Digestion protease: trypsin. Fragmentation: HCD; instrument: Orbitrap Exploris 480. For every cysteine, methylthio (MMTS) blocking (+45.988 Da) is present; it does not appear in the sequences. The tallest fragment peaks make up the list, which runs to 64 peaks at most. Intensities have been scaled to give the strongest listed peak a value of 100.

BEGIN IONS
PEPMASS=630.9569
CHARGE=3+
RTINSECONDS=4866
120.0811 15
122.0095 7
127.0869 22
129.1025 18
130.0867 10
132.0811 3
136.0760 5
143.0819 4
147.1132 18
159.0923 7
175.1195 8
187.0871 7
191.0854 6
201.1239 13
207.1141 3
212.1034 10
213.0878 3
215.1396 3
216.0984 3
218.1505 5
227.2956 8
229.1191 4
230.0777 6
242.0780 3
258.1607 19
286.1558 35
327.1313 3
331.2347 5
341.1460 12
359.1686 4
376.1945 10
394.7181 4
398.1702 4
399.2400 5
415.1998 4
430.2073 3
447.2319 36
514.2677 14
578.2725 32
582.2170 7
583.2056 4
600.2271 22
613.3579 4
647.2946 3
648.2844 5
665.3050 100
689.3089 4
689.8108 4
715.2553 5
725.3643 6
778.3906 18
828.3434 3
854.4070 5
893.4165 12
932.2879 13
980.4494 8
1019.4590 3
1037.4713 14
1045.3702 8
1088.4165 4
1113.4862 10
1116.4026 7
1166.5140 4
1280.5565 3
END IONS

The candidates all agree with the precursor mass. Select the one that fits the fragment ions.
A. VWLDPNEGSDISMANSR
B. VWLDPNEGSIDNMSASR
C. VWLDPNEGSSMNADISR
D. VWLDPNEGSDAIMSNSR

Best fit: A
Matched b and y ions per candidate: 18 for A, 13 for B, 12 for C and 15 for D.

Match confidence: fairly high
Other contenders: VWLDPNESGDISMANSR [very low]
Ions assigned (first sequence):
immonium W	159.0923
y1+	175.1195
internal IS	201.1239
internal PN	212.1034
internal DP	213.0878
internal LD	229.1191
a2+	258.1607
b2+	286.1558
internal DPN	327.1313
internal PNE	341.1460
y3-NH3+	359.1686
y3+	376.1945
internal PNEG	398.1702
b3+	399.2400
internal WLD	415.1998
y4-NH3+	430.2073
y4+	447.2319
b4+	514.2677
y5+	578.2725
internal PNEGSD	600.2271
y6-H2O+	647.2946
y6-NH3+	648.2844
y6+	665.3050
y13++	689.3089
y13++ isotope	689.8108
b6+	725.3643
y7+	778.3906
b7+	854.4070
y8+	893.4165
y9+	980.4494
y10-H2O+	1019.4590
y10+	1037.4713
b10+	1113.4862
y11+	1166.5140
y12+	1280.5565